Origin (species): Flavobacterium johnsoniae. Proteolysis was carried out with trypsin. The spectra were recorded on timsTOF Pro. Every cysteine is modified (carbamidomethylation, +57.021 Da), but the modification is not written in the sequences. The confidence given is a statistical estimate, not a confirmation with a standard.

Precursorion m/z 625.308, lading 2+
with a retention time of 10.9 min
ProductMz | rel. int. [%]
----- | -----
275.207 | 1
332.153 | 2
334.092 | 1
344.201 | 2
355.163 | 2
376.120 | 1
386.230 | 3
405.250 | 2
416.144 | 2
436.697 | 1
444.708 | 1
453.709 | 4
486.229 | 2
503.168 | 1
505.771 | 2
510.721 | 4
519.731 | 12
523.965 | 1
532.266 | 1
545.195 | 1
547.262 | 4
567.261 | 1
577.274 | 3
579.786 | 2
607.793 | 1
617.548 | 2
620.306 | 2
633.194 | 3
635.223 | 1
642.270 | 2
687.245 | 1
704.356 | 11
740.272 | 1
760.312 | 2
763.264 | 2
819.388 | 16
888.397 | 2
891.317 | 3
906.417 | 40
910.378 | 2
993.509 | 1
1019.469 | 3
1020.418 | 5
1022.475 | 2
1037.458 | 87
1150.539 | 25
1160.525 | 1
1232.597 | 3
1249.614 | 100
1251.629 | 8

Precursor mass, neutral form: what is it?
Take the m/z, subtract 1.00728, multiply what remains by 2, and you get 1248.601 Da.

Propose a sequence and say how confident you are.
1. VIMSDGQDEKK	99%

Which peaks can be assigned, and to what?
275.207  y2
344.201  b3
416.144  DGQD internal
444.708  y8-H2O++
453.709  y8++
510.721  y9-NH3++
567.261  y10-NH3++
704.356  y6
819.388  y7
888.397  y8-H2O
906.417  y8
1020.418  y9-NH3
1037.458  y9
1150.539  y10
1249.614  parent

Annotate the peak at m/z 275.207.
Peak at m/z 275.207, assigned y2: the last 2 residues (KK), charge 1+.

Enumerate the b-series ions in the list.
b3.

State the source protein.
PhoH-like protein (BKM63_18855, A0A1J7BQD5), residues 80 to 90 (not unique: other genes encoding it, 1).